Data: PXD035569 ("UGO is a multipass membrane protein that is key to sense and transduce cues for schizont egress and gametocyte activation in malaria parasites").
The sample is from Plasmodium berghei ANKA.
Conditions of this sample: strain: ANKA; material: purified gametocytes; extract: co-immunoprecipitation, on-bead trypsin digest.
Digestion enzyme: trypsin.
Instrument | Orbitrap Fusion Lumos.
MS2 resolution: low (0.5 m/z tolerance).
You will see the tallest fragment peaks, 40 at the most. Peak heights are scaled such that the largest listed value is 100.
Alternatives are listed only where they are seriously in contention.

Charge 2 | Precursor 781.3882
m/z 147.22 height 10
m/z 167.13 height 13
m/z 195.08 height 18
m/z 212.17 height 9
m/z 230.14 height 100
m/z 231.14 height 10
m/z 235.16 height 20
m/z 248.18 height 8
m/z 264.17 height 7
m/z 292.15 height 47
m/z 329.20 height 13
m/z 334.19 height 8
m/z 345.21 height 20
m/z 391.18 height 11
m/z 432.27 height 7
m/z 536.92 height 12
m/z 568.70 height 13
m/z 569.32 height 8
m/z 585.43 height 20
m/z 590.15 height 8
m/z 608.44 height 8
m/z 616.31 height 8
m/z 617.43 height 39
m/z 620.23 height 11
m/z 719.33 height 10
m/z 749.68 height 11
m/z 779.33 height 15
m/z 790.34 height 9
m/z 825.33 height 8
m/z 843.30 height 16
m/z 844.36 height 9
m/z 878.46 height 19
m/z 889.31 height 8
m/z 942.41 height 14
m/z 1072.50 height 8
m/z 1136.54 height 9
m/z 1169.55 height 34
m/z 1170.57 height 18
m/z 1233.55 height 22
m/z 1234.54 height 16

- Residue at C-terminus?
  Lysine, K.

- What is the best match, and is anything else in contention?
  TQVPH(cam)VYTM(ox)SPTK - 0.90

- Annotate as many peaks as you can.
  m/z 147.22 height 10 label y1
m/z 167.13 height 13 label n/a
m/z 195.08 height 18 label n/a
m/z 212.17 height 9 label b2-H2O
m/z 230.14 height 100 label b2
m/z 231.14 height 10 label n/a
m/z 235.16 height 20 label n/a
m/z 248.18 height 8 label y2
m/z 264.17 height 7 label n/a
m/z 292.15 height 47 label n/a
m/z 329.20 height 13 label b3
m/z 334.19 height 8 label n/a
m/z 345.21 height 20 label y3
m/z 391.18 height 11 label n/a
m/z 432.27 height 7 label y4
m/z 536.92 height 12 label n/a
m/z 568.70 height 13 label y9 2+
m/z 569.32 height 8 label n/a
m/z 585.43 height 20 label n/a
m/z 590.15 height 8 label n/a
m/z 608.44 height 8 label y10-H2O 2+
m/z 616.31 height 8 label n/a
m/z 617.43 height 39 label y10 2+
m/z 620.23 height 11 label b5
m/z 719.33 height 10 label b6
m/z 749.68 height 11 label n/a
m/z 779.33 height 15 label n/a
m/z 790.34 height 9 label n/a
m/z 825.33 height 8 label y7-H2O
m/z 843.30 height 16 label y7
m/z 844.36 height 9 label y7 isotope
m/z 878.46 height 19 label n/a
m/z 889.31 height 8 label n/a
m/z 942.41 height 14 label y8
m/z 1072.50 height 8 label n/a
m/z 1136.54 height 9 label y9
m/z 1169.55 height 34 label n/a
m/z 1170.57 height 18 label n/a
m/z 1233.55 height 22 label y10
m/z 1234.54 height 16 label y10 isotope

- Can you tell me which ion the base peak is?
  For m/z 230.14, the assignment is b2: the first 2 residues (TQ), charge 1+.

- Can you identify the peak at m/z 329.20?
  m/z 329.20 is identified as b3, representing the first 3 residues (TQV), charge 1+.